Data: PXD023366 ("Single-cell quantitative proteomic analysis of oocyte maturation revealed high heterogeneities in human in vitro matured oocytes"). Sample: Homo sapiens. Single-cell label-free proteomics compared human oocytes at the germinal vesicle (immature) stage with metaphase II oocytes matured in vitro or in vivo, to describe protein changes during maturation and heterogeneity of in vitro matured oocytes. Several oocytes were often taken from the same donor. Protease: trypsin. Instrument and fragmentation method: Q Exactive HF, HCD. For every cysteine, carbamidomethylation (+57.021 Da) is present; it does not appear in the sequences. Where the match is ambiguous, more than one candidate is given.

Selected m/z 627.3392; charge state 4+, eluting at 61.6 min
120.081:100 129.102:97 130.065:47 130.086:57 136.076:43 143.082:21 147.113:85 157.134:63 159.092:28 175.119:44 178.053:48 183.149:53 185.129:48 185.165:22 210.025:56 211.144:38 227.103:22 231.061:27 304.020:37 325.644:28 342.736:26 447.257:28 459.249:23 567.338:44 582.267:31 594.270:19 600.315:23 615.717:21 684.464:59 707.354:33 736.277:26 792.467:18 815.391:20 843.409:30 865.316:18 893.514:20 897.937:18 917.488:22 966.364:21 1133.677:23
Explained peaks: 129.102 = y1-H2O+, 130.086 = y1-NH3+, 147.113 = y1+, 157.134 = a2+, 185.129 = b2+, 342.736 = y6++, 567.338 = y10++, 684.464 = y6+, 1133.677 = y10+
Peptide call: IAAAGLDVTSPEPLPTNHPLLTLK + a calcium ion in place of two protons (+37.947 Da) (site open)
Reliability: toss-up
Close rivals: none found
Precursor neutral mass: 2505.328 Da